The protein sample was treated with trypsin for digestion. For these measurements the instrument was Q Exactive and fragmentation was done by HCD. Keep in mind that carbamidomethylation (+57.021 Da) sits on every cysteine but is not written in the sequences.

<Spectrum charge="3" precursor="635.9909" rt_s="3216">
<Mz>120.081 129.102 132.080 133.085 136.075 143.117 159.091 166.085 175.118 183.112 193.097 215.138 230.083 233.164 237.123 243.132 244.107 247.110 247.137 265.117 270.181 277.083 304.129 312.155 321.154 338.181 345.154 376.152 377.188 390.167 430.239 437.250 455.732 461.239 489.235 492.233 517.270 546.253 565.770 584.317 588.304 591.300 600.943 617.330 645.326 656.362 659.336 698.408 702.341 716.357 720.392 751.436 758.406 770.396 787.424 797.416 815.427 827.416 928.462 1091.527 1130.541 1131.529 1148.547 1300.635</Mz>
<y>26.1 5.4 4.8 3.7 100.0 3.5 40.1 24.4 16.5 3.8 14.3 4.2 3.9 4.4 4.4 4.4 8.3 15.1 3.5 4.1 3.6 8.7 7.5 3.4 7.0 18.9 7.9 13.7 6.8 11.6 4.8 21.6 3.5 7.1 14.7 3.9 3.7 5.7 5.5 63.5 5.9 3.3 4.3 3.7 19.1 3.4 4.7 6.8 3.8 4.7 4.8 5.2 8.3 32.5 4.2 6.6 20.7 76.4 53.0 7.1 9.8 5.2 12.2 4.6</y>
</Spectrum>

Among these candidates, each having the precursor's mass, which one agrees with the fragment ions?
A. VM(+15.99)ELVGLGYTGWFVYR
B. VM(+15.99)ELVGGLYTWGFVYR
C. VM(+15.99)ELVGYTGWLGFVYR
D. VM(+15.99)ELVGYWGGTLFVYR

A, which is VM(+15.99)ELVGLGYTGWFVYR. Count of matched b and y ions: 16 for A, 14 for B, 9 for C and 9 for D.

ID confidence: near certain
Labelled peaks: F immonium = 120.081; Y immonium = 136.075; W immonium = 159.091; y1 = 175.118; b2-CH4SO = 183.112; internal-EL-CO = 215.138; internal-YT-CO = 237.123; internal-EL = 243.132; internal-GW = 244.107; b2 = 247.110; internal-YT = 265.117; internal-LVG = 270.181; internal-M(+15.99)E = 277.083; b3-CH4SO = 312.155; y2-NH3 = 321.154; y2 = 338.181; internal-TGW = 345.154; b3 = 376.152; y5-NH3++ = 377.188; internal-M(+15.99)EL = 390.167; y3 = 437.250; y7-H2O++ = 455.732; a4 = 461.239; b4 = 489.235; y9-H2O++ = 565.770; y4 = 584.317; b5 = 588.304; a6 = 617.330; b6 = 645.326; b8-CH4SO = 751.436; b7 = 758.406; y5 = 770.396; b8-H2O = 797.416; b8 = 815.427; y6 = 827.416; y7 = 928.462; y8 = 1091.527; y9-H2O = 1130.541; y9-NH3 = 1131.529; y9 = 1148.547; y11-H2O = 1300.635